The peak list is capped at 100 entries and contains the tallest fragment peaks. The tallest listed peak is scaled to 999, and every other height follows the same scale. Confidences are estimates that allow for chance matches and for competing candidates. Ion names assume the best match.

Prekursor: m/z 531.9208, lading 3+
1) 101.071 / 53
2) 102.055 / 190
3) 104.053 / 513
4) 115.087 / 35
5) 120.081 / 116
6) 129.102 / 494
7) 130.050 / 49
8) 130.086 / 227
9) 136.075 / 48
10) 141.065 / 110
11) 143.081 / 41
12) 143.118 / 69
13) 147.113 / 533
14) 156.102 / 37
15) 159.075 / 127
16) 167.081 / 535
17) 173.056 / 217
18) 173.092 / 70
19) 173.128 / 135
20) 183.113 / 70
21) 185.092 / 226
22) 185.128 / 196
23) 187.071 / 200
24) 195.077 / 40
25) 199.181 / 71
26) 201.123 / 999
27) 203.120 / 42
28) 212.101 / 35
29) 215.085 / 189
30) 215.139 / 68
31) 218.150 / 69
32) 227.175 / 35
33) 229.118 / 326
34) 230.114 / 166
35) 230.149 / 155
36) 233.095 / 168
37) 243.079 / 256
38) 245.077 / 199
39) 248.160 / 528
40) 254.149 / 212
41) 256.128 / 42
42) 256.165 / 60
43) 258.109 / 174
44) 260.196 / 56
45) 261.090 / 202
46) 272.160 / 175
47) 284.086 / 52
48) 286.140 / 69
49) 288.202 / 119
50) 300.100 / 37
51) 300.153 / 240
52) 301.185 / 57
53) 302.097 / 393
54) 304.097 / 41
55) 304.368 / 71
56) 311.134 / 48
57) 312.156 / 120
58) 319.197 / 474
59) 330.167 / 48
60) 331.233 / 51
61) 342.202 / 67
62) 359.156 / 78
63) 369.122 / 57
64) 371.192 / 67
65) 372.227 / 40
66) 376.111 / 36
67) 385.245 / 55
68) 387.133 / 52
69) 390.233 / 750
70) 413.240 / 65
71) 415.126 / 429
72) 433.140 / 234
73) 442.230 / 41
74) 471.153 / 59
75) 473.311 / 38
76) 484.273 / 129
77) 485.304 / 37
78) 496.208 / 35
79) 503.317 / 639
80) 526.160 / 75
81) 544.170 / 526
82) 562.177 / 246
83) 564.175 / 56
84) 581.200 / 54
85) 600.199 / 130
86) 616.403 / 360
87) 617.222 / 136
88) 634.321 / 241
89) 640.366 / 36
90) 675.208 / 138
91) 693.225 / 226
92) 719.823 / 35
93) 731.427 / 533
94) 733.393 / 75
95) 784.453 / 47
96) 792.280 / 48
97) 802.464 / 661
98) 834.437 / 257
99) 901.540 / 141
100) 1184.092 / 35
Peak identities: no ion series assigned
Likeliest peptide: no peptide assigned

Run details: The analysed material came from Prorocentrum donghaiense. Sample details: material: cells (field phytoplankton); setting: coastal sea, dinoflagellate bloom area; extract: tryptic peptides, high-pH reversed-phase fraction. Peptides were produced with trypsin as the protease. Mass spectrometer Q Exactive HF, fragmentation HCD.